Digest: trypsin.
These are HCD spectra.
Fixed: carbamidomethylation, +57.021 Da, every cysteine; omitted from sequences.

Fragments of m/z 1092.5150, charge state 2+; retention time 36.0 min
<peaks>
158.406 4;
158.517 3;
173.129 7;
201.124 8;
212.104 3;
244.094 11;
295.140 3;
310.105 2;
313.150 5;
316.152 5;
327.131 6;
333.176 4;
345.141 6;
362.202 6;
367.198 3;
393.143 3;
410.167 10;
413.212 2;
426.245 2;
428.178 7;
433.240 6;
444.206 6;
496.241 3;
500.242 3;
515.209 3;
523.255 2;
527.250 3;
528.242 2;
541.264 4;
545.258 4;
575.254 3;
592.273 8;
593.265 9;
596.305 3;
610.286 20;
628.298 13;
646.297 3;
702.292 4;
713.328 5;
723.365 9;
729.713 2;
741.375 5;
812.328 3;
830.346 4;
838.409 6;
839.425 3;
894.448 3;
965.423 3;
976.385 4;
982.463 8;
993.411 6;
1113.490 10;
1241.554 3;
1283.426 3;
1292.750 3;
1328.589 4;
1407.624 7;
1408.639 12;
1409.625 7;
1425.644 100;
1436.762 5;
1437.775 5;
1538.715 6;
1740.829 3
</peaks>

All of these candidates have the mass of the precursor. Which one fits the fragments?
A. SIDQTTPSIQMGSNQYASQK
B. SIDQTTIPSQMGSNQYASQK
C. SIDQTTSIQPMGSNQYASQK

Selected: B, SIDQTTIPSQMGSNQYASQK. Looking at matched b and y ions, we get 14 for A, 17 for B and 13 for C.

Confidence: 0.99
Assignments: 1425.644 -> y13, 628.298 -> b6-H2O, 1408.639 -> y13-NH3, 244.094 -> int. DQ, 1113.490 -> y10, 201.124 -> b2, 982.463 -> y9, 173.129 -> a2, 1407.624 -> y13-H2O, 433.240 -> y4, 362.202 -> y3, 327.131 -> int. DQT-H2O, 444.206 -> b4, 1538.715 -> y14, 345.141 -> int. DQT, 838.409 -> y7, 713.328 -> y13^2, 741.375 -> b7-H2O, 316.152 -> b3, 313.150 -> int. PSQ, 545.258 -> b5, 1328.589 -> y12, 596.305 -> y5, 295.140 -> int. PSQ-H2O, 1740.829 -> y16, 1241.554 -> y11, 527.250 -> b5-H2O, 646.297 -> b6, 965.423 -> y9-NH3, 839.425 -> b8-NH3